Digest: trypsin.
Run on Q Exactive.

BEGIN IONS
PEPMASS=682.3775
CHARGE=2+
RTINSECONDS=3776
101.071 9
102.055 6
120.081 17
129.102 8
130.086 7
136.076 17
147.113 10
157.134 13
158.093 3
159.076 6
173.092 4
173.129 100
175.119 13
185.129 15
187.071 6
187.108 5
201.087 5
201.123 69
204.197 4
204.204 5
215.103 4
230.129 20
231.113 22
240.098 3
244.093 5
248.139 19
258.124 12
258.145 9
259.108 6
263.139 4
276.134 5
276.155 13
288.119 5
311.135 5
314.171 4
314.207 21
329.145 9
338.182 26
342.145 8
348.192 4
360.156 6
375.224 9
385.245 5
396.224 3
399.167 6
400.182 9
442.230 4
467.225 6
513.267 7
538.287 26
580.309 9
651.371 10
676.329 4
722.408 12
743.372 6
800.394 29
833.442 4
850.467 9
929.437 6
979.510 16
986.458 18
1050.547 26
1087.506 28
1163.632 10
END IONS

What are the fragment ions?
147.113 (y1+), 276.155 (y2+), 375.224 (y3+), 538.287 (y4+), 651.371 (y5+), 722.408 (y6+), 850.467 (y7+), 979.510 (y8+), 1050.547 (y9+), 1163.632 (y10+), 201.123 (b2+), 314.207 (b3+), 385.245 (b4+), 129.102 (y1-H2O+), 130.086 (y1-NH3+), 258.145 (y2-H2O+), 833.442 (y7-NH3+), 173.129 (a2+), 157.134 (IA-CO internal), 173.092 (AE-CO internal), 185.129 (IA internal), 201.087 (AE internal), 263.139 (YV internal), 311.135 (AEQ-H2O internal), 314.171 (IAE internal), 329.145 (AEQ internal), 348.192 (AIY internal), 400.182 (AEQA internal), 442.230 (IAEQ internal), 101.071 (Imm-Q), 102.055 (Imm-E), 136.076 (Imm-Y)

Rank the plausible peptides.
SIIAEQAIYVEK
Estimated probability: 99%
Probable second peptide in the scan: QFTGEGYLEYR, 2+, precursor 681.82. Ions: 175.119 (y1+), 276.134 (b2+), 338.182 (y2+), 467.225 (y3+), 580.309 (y4+), 743.372 (y5+), 800.394 (y6+), 929.437 (y7+), 986.458 (y8+), 1087.506 (y9+)